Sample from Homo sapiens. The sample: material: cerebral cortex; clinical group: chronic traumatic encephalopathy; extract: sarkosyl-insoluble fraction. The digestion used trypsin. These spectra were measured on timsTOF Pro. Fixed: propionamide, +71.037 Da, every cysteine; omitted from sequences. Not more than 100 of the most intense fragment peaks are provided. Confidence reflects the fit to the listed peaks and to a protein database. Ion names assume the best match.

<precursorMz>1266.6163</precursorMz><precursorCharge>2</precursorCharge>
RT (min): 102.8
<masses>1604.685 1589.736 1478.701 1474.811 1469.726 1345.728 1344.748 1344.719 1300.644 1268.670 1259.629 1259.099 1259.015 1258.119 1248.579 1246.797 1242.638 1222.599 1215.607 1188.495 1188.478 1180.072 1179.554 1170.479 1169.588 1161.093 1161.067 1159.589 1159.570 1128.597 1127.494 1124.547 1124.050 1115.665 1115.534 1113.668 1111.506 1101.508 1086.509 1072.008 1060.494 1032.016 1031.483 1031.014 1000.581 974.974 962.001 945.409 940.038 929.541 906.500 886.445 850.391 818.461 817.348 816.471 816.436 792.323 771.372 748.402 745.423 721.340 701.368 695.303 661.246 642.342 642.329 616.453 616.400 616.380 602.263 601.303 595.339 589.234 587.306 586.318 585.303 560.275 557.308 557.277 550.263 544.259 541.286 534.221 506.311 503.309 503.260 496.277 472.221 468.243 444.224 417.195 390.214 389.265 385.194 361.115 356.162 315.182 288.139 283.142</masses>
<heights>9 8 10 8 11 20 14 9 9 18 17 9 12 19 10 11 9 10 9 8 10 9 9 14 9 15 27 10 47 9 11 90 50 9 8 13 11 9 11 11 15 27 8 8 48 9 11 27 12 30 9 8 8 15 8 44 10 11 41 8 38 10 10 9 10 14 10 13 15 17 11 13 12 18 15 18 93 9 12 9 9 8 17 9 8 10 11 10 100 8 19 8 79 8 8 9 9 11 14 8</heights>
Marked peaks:
| m/z | ion |
|---|---|
| 390.214 | y3 |
| 616.380 | y5 |
| 745.423 | y6 |
| 816.471 | y7 |
| 929.541 | y8 |
| 1000.581 | y9 |
| 1113.668 | y10 |
| 1344.748 | y12 |
| 1031.014 | y18++ |
| 1124.050 | y19++ |
| 1159.570 | y20++ |
| 472.221 | b4 |
| 585.303 | b5 |
| 642.329 | b6 |
| 771.372 | b7 |
| 945.409 | b8 |
| 1188.495 | b10 |
| 315.182 | y2-H2O |
| 1115.534 | y19-NH3++ |
| 1170.479 | b10-H2O |
| 444.224 | a4 |
| 557.308 | a5 |
| 1258.119 | parent-NH3++ |
| 288.139 | CL internal |
| 361.115 | GEC internal |
| 1124.547 | y19++ isotope |
Match: DVAWLGECDQGCLALAELLGWK
Match confidence: high, 99%
PTMs: only the fixed ones
Formula: C113H174N28O34S2
Theoretical neutral mass: 2531.2189 Da
Mass error: -0.3 ppm
Intensity explained: 51%
Bonds covered: 15 of 21
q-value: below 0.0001
Source protein: NAD-dependent protein deacetylase sirtuin-2 (SIRT2, Q8IXJ6)
Location: 317-338
Taxon: Homo sapiens
Measured neutral mass: 2531.218 Da
Residues whose order the peaks leave open: D1-V2, D9-Q10, G11-C12, G20-K22